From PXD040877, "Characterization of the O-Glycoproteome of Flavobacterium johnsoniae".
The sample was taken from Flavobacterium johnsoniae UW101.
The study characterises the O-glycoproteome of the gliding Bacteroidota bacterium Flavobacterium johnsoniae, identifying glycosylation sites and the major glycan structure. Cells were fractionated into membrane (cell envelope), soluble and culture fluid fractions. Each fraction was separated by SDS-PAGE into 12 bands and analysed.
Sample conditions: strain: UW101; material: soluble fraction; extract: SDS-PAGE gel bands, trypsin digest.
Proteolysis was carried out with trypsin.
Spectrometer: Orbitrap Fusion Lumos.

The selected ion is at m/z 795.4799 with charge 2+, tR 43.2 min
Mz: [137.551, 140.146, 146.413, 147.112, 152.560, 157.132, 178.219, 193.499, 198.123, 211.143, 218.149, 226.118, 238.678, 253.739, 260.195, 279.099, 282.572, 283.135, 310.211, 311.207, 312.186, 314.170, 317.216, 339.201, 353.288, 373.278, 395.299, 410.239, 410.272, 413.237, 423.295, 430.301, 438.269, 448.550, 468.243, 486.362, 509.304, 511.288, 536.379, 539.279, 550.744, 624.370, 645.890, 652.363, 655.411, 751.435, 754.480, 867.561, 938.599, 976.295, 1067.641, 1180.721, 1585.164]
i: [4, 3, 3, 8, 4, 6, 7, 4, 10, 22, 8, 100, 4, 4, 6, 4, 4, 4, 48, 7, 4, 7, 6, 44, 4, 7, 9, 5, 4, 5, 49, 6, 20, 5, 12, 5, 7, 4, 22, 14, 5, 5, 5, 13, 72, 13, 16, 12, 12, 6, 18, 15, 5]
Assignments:
147.112 → y1
157.132 → a2
218.149 → y2
310.211 → LVP internal
314.170 → IEA internal
317.216 → y3
339.201 → LPQ internal
410.239 → b4
413.237 → EALV internal
430.301 → y4
438.269 → LVPQ internal
468.243 → PQIE internal
509.304 → PQIVA internal
539.279 → PQIEA internal
624.370 → a6
645.890 → y12-H2O²⁺
652.363 → b6
655.411 → y6
754.480 → y7
867.561 → y8
938.599 → y9
1067.641 → y10
1180.721 → y11
Suggested sequence: ALPQIEALVPQIVAK - 99%
Modified residues: none | Explained intensity: 52% | Precursor neutral mass: 1588.945 Da | Order taken from the database: A1-Q4, P10-Q11